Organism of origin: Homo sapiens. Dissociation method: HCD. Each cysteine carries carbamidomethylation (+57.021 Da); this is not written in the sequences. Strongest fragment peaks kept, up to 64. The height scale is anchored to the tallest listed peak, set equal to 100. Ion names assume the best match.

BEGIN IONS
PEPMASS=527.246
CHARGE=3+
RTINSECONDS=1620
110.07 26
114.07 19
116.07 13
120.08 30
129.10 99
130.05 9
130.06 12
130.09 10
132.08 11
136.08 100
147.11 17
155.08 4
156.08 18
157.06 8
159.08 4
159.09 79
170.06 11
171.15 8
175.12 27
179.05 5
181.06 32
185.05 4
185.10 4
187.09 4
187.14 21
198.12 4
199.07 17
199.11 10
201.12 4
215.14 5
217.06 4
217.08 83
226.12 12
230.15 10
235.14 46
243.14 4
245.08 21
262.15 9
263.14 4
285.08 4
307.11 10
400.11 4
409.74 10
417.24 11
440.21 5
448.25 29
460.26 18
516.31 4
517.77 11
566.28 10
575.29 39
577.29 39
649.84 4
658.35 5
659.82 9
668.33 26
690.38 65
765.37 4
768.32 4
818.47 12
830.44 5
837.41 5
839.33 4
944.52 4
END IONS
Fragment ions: 159.09: W immonium, 175.12: y1, 217.08: a2, 230.15: int. TK, 245.08: b2, 262.15: y2, 409.74: y7²⁺, 448.25: y4, 460.26: y8²⁺, 517.77: y9²⁺, 566.28: y10-H2O²⁺, 575.29: y10²⁺, 577.29: y5, 659.82: y11-NH3²⁺, 668.33: y11²⁺, 690.38: y6, 818.47: y7
Possible sequences:
1. DEWDDTKLESVSR 99%
Calculated monoisotopic mass: 1578.7162 Da
Bond coverage: 10 of 12
Protein match: Armadillo-like helical domain-containing protein 4 (ARMH4, Q86TY3)
Location: 312-324
Neutral mass: 1578.716 Da